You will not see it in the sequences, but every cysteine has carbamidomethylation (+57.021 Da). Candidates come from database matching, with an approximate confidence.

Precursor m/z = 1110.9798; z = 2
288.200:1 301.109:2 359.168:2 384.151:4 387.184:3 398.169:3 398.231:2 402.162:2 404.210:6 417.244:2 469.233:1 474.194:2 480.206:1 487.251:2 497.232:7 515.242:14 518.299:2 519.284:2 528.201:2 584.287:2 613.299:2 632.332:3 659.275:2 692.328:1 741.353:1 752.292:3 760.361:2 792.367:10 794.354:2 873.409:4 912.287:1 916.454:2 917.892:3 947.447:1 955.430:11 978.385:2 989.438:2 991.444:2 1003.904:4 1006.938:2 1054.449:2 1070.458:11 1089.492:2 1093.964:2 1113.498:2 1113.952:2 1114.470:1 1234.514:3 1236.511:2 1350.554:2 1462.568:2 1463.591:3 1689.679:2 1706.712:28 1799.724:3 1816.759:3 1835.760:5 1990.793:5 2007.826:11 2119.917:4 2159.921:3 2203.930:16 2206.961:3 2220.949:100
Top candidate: TIGDQPFNDYDYCNTELR
Probability: 99%
Formula: C95H137N25O35S; Monoisotopic mass: 2219.9430 Da; Precursor error: +0.9 ppm; Share of listed intensity explained: 67%; Source protein: Inactive ribonuclease-like protein 9 (Rnase9, P60154); Residues: 66-83; Organism: Mus musculus; Neutral mass: 2219.945 Da; Cleavage: one end was not made by the enzyme; Residues the ladder does not order: G3-D4, P6-F7, D9-Y10, L17-R18
Fragment annotation:
mz,ion
2220.949,parent+
1706.712,y13+
515.242,b5+
1070.458,y8+
955.430,y7+
792.367,y6+
497.232,b5-H2O+
1003.904,y16++
873.409,b8+
2119.917,y17+
752.292,PFNDYD internal
917.892,y14++
632.332,y5+
1816.759,y14-H2O+
387.184,b4+
398.169,GDQP internal
487.251,a5+
359.168,PFN internal
518.299,y4+
474.194,PFND internal
417.244,y3+
1462.568,y11+
1689.679,y13-NH3+
288.200,y2+
741.353,b7-H2O+

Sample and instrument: The sample was prepared from Mus musculus. Recorded for this sample: material: sperm from caudal epididymis; time: 8 weeks old; multiplexed genotypes: Tmem232 knockout and wild type. Digestion enzyme: trypsin. Which instrument? timsTOF Pro. Processing: isotope clusters collapsed and converted to charge 1; other peaks left as measured.